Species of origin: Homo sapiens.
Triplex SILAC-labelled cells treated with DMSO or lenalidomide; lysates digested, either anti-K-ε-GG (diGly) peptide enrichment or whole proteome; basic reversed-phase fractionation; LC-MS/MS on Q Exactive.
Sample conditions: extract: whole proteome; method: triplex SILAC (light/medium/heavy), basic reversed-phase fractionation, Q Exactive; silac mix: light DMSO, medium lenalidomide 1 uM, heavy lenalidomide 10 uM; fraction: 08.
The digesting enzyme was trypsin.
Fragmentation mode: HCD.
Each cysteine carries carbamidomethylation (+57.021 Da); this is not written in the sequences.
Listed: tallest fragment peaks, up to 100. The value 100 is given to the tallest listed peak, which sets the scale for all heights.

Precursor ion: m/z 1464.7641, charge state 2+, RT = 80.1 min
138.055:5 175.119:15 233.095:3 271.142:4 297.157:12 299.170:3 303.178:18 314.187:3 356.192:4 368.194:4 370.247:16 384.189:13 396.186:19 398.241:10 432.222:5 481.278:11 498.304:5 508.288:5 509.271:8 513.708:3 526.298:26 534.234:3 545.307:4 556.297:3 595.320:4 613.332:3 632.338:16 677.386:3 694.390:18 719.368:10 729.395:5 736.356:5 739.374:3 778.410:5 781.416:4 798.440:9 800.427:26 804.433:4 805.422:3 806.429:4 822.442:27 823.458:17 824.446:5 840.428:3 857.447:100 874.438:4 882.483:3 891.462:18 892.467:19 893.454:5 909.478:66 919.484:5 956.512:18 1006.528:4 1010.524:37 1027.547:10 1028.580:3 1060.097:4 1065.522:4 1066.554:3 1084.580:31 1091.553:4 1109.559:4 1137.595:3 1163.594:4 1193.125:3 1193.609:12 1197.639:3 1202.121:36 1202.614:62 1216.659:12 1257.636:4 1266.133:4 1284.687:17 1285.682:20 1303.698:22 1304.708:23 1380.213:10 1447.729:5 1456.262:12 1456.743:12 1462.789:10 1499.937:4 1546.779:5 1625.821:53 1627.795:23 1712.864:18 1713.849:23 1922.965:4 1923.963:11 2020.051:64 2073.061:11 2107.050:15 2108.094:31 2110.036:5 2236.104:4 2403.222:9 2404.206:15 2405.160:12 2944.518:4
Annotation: 175.119 = y(1), 297.157 = internal QPA, 299.170 = internal GLQ, 303.178 = y(2), 356.192 = internal GGLQ, 370.247 = a(5), 384.189 = internal PAQS, 398.241 = b(5), 432.222 = y(3), 498.304 = a(6), 508.288 = b(6)-H2O, 509.271 = b(6)-NH3, 526.298 = b(6), 545.307 = y(4), 632.338 = y(5), 694.390 = b(8), 800.427 = y(7), 804.433 = b(9)-H2O, 805.422 = b(9)-NH3, 806.429 = b(9)-NH3+i, 822.442 = b(9), 840.428 = y(8)-NH3, 857.447 = y(8), 891.462 = b(10)-H2O, 892.467 = b(10)-NH3, 909.478 = b(10), 956.512 = y(9), 1006.528 = b(11), 1010.524 = y(20)²⁺, 1027.547 = y(10), 1066.554 = y(11)-H2O, 1084.580 = y(11), 1109.559 = y(22)-NH3²⁺, 1193.125 = y(24)-H2O²⁺, 1193.609 = y(24)-NH3²⁺, 1197.639 = y(12), 1202.121 = y(24)²⁺, 1202.614 = y(24)²⁺+i, 1216.659 = b(13), 1257.636 = y(25)-NH3²⁺, 1266.133 = y(25)²⁺, 1284.687 = y(13), 1285.682 = b(14)-H2O, 1303.698 = b(14), 1304.708 = b(14)+i, 1456.262 = parent-NH3²⁺, 1625.821 = y(16), 1627.795 = b(17)-NH3, 1712.864 = y(17), 1713.849 = b(18)-H2O, 1922.965 = y(19), 2020.051 = y(20), 2107.050 = y(21), 2403.222 = y(24), 2404.206 = y(24)+i
Putative peptide: GLGGLQPAQSPPLSPEDSLGAVGPASLEQR - very high
Modifications: none
Precursor mass error: +5.0 ppm
Bond coverage: 20 of 29
From protein: Reduced folate transporter (SLC19A1, P41440)
Protein positions: 490-519
Observed mass: 2927.514 Da
Order not shown by the fragments: G1-L5, P7-A8, P12-L13, P15-D17, P24-A25